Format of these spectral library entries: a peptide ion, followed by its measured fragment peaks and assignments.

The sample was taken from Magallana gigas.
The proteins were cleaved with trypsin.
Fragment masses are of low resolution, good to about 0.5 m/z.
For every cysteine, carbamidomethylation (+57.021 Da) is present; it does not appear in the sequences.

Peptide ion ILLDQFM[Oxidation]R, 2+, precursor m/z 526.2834
175.1 3 y1
185.1 1
187.1 2
199.2 19 a2
200.2 2
215.1 2
227.2 28 b2
228.3 2
244.3 1
272.2 1
295.3 3
296.3 1
322.2 3
324.3 2
328.3 1
340.3 7 b3
404.5 2
411.3 2
412.4 5
413.4 34 y6^2+
419.8 1
424.4 2
431.3 1
432.4 1
433.5 5
434.3 1
455.3 6 b4
456.3 1 b4 iso1
459.6 2
469.5 17
470.3 6
480.4 2
481.5 2
490.3 1
491.1 2
492.3 3
494.4 10
495.5 1
498.3 2
499.6 4
500.2 9
503.5 4
504.3 3
505.4 2
507.4 3
508.3 9
509.2 3
510.4 1
512.5 1
513.7 1
514.3 2
515.1 1
516.5 9
517.4 19 p-H2O^2+
518.3 2
519.5 2
536.4 2
560.3 1
580.2 1
583.3 2 b5
593.0 3
594.4 2
597.3 12 y4
598.3 3 y4 iso1
619.4 2
621.3 2
623.4 4
624.4 2
646.7 1
657.8 1
674.5 1
695.4 2
696.4 1
702.5 2
710.4 9
711.4 2
712.3 43 y5
713.3 12 y5 iso1
725.4 3
730.4 2
734.4 2
761.4 2
766.4 3
767.4 2
774.4 1
780.3 4
786.4 1
787.4 3
788.4 2
823.6 3
825.4 100 y6
826.3 29 y6 iso1
827.2 1
838.4 10
865.4 3
866.4 3
877.4 3 b7
887.5 2
938.4 5 y7
939.4 2 y7 iso1
How sure: 99%